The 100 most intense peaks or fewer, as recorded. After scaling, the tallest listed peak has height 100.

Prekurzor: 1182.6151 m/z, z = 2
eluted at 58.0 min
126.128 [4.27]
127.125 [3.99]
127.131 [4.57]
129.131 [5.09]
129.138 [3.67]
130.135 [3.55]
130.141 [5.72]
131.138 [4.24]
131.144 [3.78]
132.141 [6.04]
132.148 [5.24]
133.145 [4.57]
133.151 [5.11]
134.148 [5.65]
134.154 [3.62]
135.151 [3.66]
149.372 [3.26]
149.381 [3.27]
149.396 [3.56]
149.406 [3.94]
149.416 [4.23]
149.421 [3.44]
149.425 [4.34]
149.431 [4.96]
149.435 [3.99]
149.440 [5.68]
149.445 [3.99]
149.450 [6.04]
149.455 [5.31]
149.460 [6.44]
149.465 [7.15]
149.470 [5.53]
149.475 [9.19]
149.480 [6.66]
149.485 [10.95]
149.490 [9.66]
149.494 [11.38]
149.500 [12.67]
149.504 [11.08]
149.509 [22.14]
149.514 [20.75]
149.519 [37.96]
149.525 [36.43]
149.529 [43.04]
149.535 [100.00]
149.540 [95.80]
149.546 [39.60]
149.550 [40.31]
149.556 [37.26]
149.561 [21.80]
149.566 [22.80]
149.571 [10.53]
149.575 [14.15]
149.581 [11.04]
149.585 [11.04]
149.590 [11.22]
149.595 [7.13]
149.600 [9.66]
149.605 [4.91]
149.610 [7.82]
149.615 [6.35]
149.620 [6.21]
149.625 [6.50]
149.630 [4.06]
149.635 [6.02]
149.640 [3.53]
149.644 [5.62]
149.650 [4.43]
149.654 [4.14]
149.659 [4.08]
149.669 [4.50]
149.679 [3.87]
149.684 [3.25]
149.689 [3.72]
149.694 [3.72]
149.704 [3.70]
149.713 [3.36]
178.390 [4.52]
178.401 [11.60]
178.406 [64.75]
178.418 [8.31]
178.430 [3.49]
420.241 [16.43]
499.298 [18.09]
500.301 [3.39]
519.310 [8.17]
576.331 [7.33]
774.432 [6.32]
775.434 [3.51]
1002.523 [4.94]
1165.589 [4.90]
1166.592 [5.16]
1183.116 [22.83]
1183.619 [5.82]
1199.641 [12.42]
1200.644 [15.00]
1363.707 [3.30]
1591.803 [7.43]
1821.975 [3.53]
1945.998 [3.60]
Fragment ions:
499.298 → y5+
1199.641 → y11+
420.241 → b1+
519.310 → b2+
576.331 → b3+
774.432 → b5+
1002.523 → b7+
1165.589 → b8+
126.128 → reporter
127.125 → reporter
127.131 → reporter
129.131 → reporter
129.138 → reporter
130.135 → reporter
130.141 → reporter
131.138 → reporter
131.144 → reporter
132.141 → reporter
132.148 → reporter
133.145 → reporter
133.151 → reporter
134.148 → reporter
134.154 → reporter
135.151 → reporter
500.301 → y5+ isotope
775.434 → b5+ isotope
1166.592 → b8+ isotope
1200.644 → y11+ isotope
Possible sequences:
1) [TMTpro]-DVGPTPMYPPTYLEPGIGR (confidence 90%)
Mods: a TMTpro tag on the N-terminus; Formula: C102[13C]7H167N23[15N]2O31S; Monoisotopic mass: 2363.2156 Da; Explained intensity: 16%; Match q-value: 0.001; From protein: LIM domain-binding protein 1 (LDB1, Q86U70); Location: 41-59

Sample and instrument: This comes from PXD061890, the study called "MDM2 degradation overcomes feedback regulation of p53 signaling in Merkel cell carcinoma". Sampled organism(s): Homo sapiens. The proteins had been digested by trypsin. Instrument = Orbitrap Fusion Lumos; fragmentation = HCD.